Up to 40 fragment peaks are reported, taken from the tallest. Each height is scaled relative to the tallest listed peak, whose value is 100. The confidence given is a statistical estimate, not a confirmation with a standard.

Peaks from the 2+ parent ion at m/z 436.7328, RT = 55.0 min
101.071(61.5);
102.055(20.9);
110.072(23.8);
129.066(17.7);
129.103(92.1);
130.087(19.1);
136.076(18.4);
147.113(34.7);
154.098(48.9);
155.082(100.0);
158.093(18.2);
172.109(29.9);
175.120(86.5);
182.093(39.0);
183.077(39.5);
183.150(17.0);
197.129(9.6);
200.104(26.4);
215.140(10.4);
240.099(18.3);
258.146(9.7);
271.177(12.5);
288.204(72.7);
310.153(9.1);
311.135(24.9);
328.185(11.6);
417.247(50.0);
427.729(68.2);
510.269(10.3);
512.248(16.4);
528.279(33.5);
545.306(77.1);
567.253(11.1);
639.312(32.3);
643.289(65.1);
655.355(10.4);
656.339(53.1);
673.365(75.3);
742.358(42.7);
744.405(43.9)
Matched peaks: 175.120 [y1]; 288.204 [y2]; 417.247 [y3]; 545.306 [y4]; 673.365 [y5]; 744.405 [y6]; 200.104 [b2]; 158.093 [y1-NH3]; 271.177 [y2-NH3]; 528.279 [y4-NH3]; 655.355 [y5-H2O]; 656.339 [y5-NH3]; 182.093 [b2-H2O]; 183.077 [b2-NH3]; 310.153 [b3-H2O]; 311.135 [b3-NH3]; 567.253 [b5-H2O]; 101.071 [a1]; 172.109 [a2]; 427.729 [prec-H2O^2]; 102.055 [immonium E]
Sequence: QAQQELR
Chance of being right: 0.99
Other possibilities: none
Modifications: none
Precursor mass error: -0.2 ppm
Backbone bonds with an ion: 6 of 6
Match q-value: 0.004
Order not fixed by the main ion series: none

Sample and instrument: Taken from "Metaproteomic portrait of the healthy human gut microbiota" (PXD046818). The sample: organism: human gut metagenome; material: feces; clinical group: healthy. Digestion of the proteins employed trypsin. Instrument: orbitrap; fragmentation: HCD.